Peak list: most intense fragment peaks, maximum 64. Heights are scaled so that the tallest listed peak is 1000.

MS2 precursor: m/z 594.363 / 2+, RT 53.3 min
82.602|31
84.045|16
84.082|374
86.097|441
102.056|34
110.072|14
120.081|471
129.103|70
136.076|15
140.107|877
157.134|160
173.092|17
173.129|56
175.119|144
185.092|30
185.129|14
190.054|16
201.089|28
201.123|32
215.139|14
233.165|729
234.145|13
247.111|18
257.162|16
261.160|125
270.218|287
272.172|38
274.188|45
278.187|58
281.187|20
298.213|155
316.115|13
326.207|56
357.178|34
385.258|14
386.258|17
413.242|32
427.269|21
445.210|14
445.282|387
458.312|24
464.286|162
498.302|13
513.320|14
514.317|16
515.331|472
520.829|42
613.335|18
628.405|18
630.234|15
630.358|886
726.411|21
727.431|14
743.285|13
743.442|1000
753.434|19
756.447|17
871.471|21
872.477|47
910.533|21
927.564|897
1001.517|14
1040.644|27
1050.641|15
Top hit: FIK[+56.0262]IDGK[+56.0262]VR (fair, 65%); alternatively FLK[+56.0262]IDGK[+56.0262]VR (speculative, 25%)
These differ only by I and L, which have the same mass.
Precursor neutral mass: 1186.711 Da
Labelled peaks (top candidate): 175.119 -> y1+; 274.188 -> y2+; 458.312 -> y3+; 515.331 -> y4+; 630.358 -> y5+; 743.442 -> y6+; 927.564 -> y7+; 464.286 -> y7++; 1040.644 -> y8+; 520.829 -> y8++; 261.160 -> b2+; 445.282 -> b3+; 257.162 -> y2-NH3+; 498.302 -> y4-NH3+; 613.335 -> y5-NH3+; 726.411 -> y6-NH3+; 910.533 -> y7-NH3+; 427.269 -> b3-H2O+; 233.165 -> a2+; 270.218 -> int(IK[+56.0262]-CO); 298.213 -> int(IK[+56.0262]); 357.178 -> int(DGK[+56.0262]); 413.242 -> int(K[+56.0262]ID); 86.097 -> L/I immonium; 120.081 -> F immonium

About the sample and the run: The sample was prepared from Homo sapiens. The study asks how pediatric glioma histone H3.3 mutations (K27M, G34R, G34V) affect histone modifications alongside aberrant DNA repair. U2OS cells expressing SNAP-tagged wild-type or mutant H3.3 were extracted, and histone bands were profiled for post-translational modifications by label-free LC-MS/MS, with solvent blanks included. Recorded for this sample: strain: U2OS; material: cells (histone gel bands from total extract). enzyme=trypsin. Fragment spectra were generated by HCD and measured on Q Exactive HF.